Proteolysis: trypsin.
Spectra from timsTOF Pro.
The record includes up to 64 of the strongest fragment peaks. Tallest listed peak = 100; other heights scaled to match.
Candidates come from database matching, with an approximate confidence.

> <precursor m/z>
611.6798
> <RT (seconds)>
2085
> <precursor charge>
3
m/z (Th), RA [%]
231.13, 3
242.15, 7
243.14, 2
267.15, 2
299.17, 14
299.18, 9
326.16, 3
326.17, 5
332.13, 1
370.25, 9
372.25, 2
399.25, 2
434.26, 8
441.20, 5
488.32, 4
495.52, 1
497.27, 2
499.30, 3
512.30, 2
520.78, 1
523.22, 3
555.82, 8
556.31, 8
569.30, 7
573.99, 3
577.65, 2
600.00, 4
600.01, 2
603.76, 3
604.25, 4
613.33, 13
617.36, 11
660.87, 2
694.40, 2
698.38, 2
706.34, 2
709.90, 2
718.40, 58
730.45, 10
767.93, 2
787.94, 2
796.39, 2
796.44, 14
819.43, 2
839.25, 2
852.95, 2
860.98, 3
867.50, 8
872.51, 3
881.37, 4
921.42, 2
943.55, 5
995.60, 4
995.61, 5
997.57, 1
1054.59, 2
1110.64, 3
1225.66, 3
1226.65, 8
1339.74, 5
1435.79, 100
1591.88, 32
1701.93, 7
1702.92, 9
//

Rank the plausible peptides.
  LQGVPIN[Deamidated]DKHIETIVR, almost certain

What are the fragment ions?
242.15 -> b2+, 299.17 -> b3+, 326.17 -> int(PIN[Deamidated]), 370.25 -> y3-NH3+, 434.26 -> y7++, 488.32 -> y4+, 555.82 -> y9++, 556.31 -> y9++ 13C, 569.30 -> int(PIN[Deamidated]DK), 573.99 -> y15+++, 613.33 -> y10++, 617.36 -> y5+, 660.87 -> y11-H2O++, 709.90 -> y12-NH3++, 718.40 -> y12++, 730.45 -> y6+, 767.93 -> y13++, 787.94 -> y14-NH3++, 796.44 -> y14++, 867.50 -> y7+, 995.60 -> y8+, 1110.64 -> y9+, 1225.66 -> y10+, 1435.79 -> y12+, 1591.88 -> y14+, 1701.93 -> y15-H2O+, 1702.92 -> y15-NH3+